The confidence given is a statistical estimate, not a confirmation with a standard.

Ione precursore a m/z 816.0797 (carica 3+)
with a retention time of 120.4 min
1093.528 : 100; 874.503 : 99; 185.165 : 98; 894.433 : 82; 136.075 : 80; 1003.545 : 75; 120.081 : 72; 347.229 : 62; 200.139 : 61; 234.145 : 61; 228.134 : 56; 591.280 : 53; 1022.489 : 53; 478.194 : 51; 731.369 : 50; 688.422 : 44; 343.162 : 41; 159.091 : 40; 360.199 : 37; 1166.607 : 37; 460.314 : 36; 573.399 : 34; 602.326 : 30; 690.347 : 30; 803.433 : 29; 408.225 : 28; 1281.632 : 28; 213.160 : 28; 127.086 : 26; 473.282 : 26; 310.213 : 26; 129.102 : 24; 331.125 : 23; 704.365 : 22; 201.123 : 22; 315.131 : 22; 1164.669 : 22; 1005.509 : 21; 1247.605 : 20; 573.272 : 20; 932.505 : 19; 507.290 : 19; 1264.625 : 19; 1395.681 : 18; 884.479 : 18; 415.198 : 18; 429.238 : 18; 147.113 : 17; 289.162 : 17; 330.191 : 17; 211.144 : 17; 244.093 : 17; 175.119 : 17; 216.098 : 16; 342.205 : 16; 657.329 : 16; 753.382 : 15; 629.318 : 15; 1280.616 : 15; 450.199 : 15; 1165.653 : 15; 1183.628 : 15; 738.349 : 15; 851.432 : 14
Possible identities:
1) LVN(deam)GAAYLFTNDYEWDLLLSK | 0.90
Mods: deamidation on N3; Theoretical neutral mass: 2445.2104 Da; Error: +2.8 ppm; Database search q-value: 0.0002; Measured neutral mass: 2445.217 Da; Order taken from the database: L1-V2, N3-Y7, F9-T10
What each peak is: [(120.08, "imm F"), (129.10, "y1-H2O"), (136.08, "imm Y"), (147.11, "y1"), (159.09, "imm W"), (185.17, "a2"), (201.12, "LS internal"), (213.16, "b2"), (216.10, "TN internal"), (234.15, "y2"), (244.09, "N(deam)GA internal"), (315.13, "N(deam)GAA internal"), (331.13, "TND internal"), (342.21, "DLL internal"), (343.16, "VN(deam)GA internal"), (347.23, "y3"), (415.20, "WDL internal"), (429.24, "y7-NH3++"), (460.31, "y4"), (478.19, "FTND internal"), (573.40, "y5"), (688.42, "y6"), (690.35, "b7"), (803.43, "b8"), (874.50, "y7"), (1003.55, "y8"), (1166.61, "y9"), (1280.62, "b12"), (1281.63, "y10"), (1395.68, "y11")]

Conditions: Sample: Mycobacterium tuberculosis H37Rv. Protease: trypsin. Measurements were performed with Orbitrap Eclipse as the instrument.